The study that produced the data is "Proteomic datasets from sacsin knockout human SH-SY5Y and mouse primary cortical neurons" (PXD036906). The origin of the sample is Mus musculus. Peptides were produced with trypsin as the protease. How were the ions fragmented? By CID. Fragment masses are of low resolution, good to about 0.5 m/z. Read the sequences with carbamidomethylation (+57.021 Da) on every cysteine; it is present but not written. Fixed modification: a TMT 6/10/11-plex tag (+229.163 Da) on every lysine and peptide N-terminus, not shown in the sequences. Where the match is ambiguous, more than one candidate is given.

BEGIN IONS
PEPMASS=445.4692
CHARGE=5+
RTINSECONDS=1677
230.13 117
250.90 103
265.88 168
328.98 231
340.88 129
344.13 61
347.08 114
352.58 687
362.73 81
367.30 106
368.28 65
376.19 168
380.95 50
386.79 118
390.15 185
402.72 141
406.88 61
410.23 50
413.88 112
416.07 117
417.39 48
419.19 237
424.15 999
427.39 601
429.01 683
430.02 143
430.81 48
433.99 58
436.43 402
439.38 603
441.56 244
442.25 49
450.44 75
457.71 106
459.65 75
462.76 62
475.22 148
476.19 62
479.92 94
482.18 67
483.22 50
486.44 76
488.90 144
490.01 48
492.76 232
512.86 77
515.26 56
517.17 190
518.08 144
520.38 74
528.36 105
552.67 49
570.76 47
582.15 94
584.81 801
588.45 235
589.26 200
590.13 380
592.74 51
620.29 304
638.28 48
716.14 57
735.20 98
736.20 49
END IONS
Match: KHEWEAHNKK (confidence 99%)
Elemental formula: C90[13C]16H167N23[15N]4O24 | Monoisotopic mass: 2222.3095 Da | Precursor mass error: +0.0 ppm | Intensity explained: 25% | Organism: Mus musculus | Observed mass: 2222.310 Da
Fragment annotation: 352.58 y5+++, 362.73 b2++, 367.30 y2++, 376.19 y1, 427.39 b3++, 528.36 y5++, 584.81 b5++, 620.29 b6++